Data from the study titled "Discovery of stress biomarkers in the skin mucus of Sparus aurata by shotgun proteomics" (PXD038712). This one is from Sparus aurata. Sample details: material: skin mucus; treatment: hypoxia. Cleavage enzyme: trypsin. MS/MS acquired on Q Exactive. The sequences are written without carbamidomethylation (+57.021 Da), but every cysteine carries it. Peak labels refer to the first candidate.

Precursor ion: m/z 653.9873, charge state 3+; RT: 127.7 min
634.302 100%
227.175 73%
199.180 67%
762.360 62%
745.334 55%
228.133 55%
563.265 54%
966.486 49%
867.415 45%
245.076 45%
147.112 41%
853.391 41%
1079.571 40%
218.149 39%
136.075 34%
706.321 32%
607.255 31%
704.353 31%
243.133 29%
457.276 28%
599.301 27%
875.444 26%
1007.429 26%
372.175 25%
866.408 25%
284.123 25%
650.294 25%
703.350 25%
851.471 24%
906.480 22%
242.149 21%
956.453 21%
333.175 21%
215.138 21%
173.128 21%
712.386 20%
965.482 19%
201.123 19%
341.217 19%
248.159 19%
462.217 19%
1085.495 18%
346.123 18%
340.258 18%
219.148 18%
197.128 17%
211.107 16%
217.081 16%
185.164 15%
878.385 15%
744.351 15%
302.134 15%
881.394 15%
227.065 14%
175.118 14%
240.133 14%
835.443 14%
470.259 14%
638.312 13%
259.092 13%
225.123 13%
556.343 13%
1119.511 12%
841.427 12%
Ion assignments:
* 147.112 = y1
* 201.123 = y2-NH3
* 211.107 = b2-NH3
* 218.149 = y2
* 228.133 = b2
* 284.123 = internal ATE-H2O
* 302.134 = internal ATE
* 333.175 = y3
* 341.217 = b3
* 346.123 = internal TED
* 372.175 = internal LEE
* 462.217 = y4
* 470.259 = b4
* 563.265 = y5
* 599.301 = b5
* 634.302 = y6
* 712.386 = b6
* 744.351 = y7-H2O
* 745.334 = y7-NH3
* 762.360 = y7
* 841.427 = b7
* 875.444 = y8
* 956.453 = b8
* 1085.495 = b9
* 1119.511 = y10
Proposed peptide: VQLEELEDELQATEDAK [0.99]
Formula: C82H134N20O35; Theoretical neutral mass: 1958.9320 Da; Mass error: +4.1 ppm; Share of listed intensity explained: 42%; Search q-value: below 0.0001; From protein: Myosin-9 (MYH9, A0A671YDP7); Position in protein: 1565-1581; Observed mass: 1958.940 Da; Order not shown by the fragments: V1-Q2
Further peaks fit a co-eluting peptide: KFMQDPMEVFVDDETK, charge 3, m/z 653.63; its peaks: y2 248.159, y5 607.255, b5 650.294, y6 706.321, y7 853.391, b7 878.385, b8 1007.429